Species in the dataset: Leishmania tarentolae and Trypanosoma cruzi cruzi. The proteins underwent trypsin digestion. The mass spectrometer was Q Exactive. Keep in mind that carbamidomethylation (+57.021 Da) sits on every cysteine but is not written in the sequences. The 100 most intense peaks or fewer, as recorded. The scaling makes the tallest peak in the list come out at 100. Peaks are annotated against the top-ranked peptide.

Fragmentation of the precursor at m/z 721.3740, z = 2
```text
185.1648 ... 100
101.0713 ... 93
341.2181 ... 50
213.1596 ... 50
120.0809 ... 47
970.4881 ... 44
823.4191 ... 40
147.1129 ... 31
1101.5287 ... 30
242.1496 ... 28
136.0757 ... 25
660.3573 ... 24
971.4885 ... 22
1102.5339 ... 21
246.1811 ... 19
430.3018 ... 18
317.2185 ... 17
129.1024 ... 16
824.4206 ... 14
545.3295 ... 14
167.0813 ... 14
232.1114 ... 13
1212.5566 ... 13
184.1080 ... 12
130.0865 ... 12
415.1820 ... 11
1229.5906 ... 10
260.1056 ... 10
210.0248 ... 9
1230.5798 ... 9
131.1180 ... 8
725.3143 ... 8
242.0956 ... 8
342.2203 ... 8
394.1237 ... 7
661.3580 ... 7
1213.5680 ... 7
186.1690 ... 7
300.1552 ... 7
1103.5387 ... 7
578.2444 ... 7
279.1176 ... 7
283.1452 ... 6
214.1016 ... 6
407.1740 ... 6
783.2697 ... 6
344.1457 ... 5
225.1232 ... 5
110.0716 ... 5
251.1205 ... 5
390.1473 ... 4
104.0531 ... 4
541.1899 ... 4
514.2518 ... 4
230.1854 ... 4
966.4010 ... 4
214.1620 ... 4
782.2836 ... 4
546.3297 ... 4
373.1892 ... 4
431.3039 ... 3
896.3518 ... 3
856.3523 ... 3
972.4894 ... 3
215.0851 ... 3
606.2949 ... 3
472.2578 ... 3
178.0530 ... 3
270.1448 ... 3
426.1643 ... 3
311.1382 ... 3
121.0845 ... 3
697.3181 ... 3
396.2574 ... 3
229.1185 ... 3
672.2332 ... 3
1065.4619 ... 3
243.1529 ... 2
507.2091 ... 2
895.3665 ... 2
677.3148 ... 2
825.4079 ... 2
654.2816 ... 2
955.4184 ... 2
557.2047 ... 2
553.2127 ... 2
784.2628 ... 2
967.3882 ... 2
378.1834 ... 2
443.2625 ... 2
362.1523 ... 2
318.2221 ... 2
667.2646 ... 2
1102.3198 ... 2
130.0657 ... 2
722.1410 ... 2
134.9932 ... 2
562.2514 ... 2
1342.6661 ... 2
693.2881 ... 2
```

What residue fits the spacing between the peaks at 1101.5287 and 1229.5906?
For a gap of 128.0619, the match is glutamine (Q), with residue mass 128.0586.

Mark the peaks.
y(1) = 147.11, y(2) = 246.18, y(3) = 317.22, y(4) = 430.30, y(5) = 545.33, y(6) = 660.36, y(7) = 823.42, y(8) = 970.49, y(9) = 1101.53, y(10) = 1229.59, y(11) = 1342.67, b(2) = 213.16, b(3) = 341.22, b(4) = 472.26, y(1)-H2O = 129.10, y(1)-NH3 = 130.09, y(10)-NH3 = 1212.56, y(10)-H2O(2+) = 606.29, a(2) = 185.16, internal DL = 229.12, internal QM-CO = 232.11, internal LQ = 242.15, internal MF-CO = 251.12, internal QM = 260.11, internal MF = 279.12, internal FY-CO = 283.15, internal DLA = 300.16, internal FY = 311.14, internal DDL = 344.15, internal LQM = 373.19, internal YDD = 394.12, internal QMF = 407.17, internal DDLA = 415.18, internal FYD = 426.16, internal YDDL = 507.21, internal FYDD = 541.19, internal MFYD = 557.20, imm. Q = 101.07, imm. M = 104.05, imm. F = 120.08, imm. Y = 136.08, imm. F 13C = 121.08, a(2) 13C = 186.17, b(2) 13C = 214.16, internal LQ 13C = 243.15, y(3) 13C = 318.22, b(3) 13C = 342.22, y(4) 13C = 431.30, y(5) 13C = 546.33, y(6) 13C = 661.36, y(7) 13C = 824.42, y(8) 13C = 971.49, y(8) 13C2 = 972.49, y(9) 13C = 1102.53, y(9) 13C2 = 1103.54, y(10)-NH3 13C = 1213.57

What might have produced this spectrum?
VLQMFYDDLAVK - very strong

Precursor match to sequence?
Since the calculated m/z is 721.3734, the error works out to +0.8 ppm.